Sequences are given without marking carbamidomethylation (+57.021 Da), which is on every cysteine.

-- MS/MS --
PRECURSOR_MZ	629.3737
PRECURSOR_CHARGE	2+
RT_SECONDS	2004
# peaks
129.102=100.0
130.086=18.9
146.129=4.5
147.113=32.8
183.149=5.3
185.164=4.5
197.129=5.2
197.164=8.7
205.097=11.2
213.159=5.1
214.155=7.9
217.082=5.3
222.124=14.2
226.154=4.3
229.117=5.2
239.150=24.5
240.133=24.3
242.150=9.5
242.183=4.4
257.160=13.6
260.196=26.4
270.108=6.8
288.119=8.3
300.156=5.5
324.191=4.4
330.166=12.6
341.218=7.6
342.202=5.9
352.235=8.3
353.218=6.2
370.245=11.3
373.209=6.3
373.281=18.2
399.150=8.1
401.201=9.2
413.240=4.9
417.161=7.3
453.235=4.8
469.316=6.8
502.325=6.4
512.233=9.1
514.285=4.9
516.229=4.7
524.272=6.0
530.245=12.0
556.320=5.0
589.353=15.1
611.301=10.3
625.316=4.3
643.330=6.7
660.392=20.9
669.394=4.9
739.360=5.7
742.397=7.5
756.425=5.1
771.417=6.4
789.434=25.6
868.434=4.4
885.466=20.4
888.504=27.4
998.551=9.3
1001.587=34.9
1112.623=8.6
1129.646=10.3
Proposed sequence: KQLVEASELLK [99%]
Chemical formula: C56H100N14O18
Precursor error: -0.9 ppm
Backbone bonds with an ion: 10 of 10
Fragment ions:
ion	m/z
y1	147.113
y2	260.196
y3	373.281
y4	502.325
y5	589.353
y6	660.392
y7	789.434
y8	888.504
y9	1001.587
y10	1129.646
b2	257.160
b3	370.245
b4	469.316
b6	669.394
b7	756.425
b8	885.466
b9	998.551
b10++	556.320
y1-H2O	129.102
y1-NH3	130.086
y7-H2O	771.417
y10-NH3	1112.623
b2-H2O	239.150
b2-NH3	240.133
b3-H2O	352.235
b3-NH3	353.218
b8-NH3	868.434
internal-LV-CO	185.164
internal-LV	213.159
internal-QL-CO	214.155
internal-SE	217.082
internal-VE	229.117
internal-QL	242.150
internal-EAS-H2O	270.108
internal-EAS	288.119
internal-VEA	300.156
internal-LVE-H2O	324.191
internal-SEL	330.166
internal-QLV	341.218
internal-LVE	342.202
internal-ASEL	401.201
internal-LVEA	413.240
internal-EASE	417.161

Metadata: Spectra were acquired by HCD fragmentation. Material: synthetic peptides.